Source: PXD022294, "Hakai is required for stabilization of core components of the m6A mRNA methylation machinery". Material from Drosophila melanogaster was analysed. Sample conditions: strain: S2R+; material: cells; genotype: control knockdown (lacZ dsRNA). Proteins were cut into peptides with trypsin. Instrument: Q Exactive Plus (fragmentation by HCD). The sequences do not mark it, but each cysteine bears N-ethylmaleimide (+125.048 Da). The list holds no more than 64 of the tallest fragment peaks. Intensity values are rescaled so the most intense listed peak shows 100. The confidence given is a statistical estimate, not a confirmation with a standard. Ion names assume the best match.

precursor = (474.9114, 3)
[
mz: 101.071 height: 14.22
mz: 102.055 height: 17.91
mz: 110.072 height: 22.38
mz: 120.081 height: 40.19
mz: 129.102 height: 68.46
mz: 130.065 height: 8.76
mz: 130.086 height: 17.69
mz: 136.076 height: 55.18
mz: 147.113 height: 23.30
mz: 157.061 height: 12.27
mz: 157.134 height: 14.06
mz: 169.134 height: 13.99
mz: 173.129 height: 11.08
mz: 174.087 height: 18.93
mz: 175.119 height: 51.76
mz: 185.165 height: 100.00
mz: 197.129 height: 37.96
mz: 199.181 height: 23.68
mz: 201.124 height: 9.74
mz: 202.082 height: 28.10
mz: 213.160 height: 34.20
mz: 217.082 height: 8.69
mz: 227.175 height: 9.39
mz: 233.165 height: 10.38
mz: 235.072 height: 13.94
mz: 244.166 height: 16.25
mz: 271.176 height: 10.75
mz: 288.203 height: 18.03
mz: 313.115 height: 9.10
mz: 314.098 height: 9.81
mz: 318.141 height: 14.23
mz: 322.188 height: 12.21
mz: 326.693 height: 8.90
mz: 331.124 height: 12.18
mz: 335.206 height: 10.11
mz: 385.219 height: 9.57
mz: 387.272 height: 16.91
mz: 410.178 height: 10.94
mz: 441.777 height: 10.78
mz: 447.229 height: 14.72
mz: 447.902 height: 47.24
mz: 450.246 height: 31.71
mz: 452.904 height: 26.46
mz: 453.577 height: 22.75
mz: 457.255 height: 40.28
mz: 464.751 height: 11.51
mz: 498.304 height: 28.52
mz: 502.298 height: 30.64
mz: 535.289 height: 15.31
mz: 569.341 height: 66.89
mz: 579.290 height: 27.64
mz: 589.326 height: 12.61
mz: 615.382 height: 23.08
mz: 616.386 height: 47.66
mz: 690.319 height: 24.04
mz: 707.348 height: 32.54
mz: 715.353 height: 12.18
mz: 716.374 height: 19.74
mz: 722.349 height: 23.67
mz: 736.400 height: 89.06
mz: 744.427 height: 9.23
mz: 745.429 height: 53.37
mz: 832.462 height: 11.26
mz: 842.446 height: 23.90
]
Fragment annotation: 175.119 y1 +R, 322.188 y2 +F, 450.246 y3 +Q, 579.290 y4 +E, 707.348 y5 +Q, 385.219 b3 +DRL, 498.304 b4 +L, 569.341 b5 +A, 716.374 b6 +M(ox), 690.319 y5-17, 453.577 prec-64^3, 101.071 immonium Q, 102.055 immonium E, 120.081 immonium F
Possible peptides: {"DRLLAM(ox)QEQFR": "firm, 99%"}
Modified residues: oxidation on M6
Error: +2.7 ppm
Matched intensity: 25%
From protein: Spectrin alpha chain (alpha-Spec, P13395)
Residues the ladder does not order: D1-L3